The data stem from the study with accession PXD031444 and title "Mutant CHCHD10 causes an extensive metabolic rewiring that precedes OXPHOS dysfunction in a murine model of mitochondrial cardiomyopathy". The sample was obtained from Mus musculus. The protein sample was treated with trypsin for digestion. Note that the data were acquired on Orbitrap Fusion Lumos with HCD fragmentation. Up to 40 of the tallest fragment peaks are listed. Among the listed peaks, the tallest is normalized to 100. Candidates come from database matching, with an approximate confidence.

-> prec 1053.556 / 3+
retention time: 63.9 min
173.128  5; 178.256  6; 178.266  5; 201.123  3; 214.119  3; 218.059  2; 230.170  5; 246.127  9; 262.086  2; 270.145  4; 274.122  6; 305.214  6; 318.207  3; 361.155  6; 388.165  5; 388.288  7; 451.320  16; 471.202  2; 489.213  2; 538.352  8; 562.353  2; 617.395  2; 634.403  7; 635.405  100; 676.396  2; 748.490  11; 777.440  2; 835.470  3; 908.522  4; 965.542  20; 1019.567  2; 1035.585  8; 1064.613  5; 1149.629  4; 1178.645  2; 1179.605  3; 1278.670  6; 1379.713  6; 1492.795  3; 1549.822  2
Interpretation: TVC(+57.02)IEK(+304.21)NETLGGTC(+57.02)LNVGC(+57.02)IPSK(+304.21), probability 99%
Molecular formula: C121[13C]14H230N32[15N]4O43S3 | Monoisotopic mass: 3157.6431 Da | Share of listed intensity explained: 86% | Cleavages seen: 16 of 22 | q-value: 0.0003 | Protein: Dihydrolipoyl dehydrogenase, mitochondrial (Dld, O08749) | Species: Mus musculus | Stretches of unproven order: T1-V2, I4-K6, G12-L15
Ions assigned: 173.128 [a(2)] | 201.123 [b(2)] | 214.119 [internal-NV] | 218.059 [internal-GC(+57.02)] | 246.127 [internal-C(+57.02)I-CO] | 262.086 [internal-TC(+57.02)] | 274.122 [internal-C(+57.02)I] | 305.214 [intact tag] | 318.207 [y(3)²⁺] | 361.155 [b(3)] | 388.165 [internal-C(+57.02)LN] | 451.320 [y(1)] | 489.213 [internal-TC(+57.02)LN] | 538.352 [y(2)] | 562.353 [internal-EK(+304.21)] | 617.395 [y(3)-H2O] | 635.405 [y(3)] | 676.396 [internal-EK(+304.21)N] | 748.490 [y(4)] | 777.440 [internal-K(+304.21)NET] | 835.470 [internal-C(+57.02)IEK(+304.21)] | 908.522 [y(5)] | 965.542 [y(6)] | 1035.585 [b(6)] | 1064.613 [y(7)] | 1149.629 [b(7)] | 1178.645 [y(8)] | 1278.670 [b(8)] | 1379.713 [b(9)] | 1492.795 [b(10)] | 1549.822 [b(11)]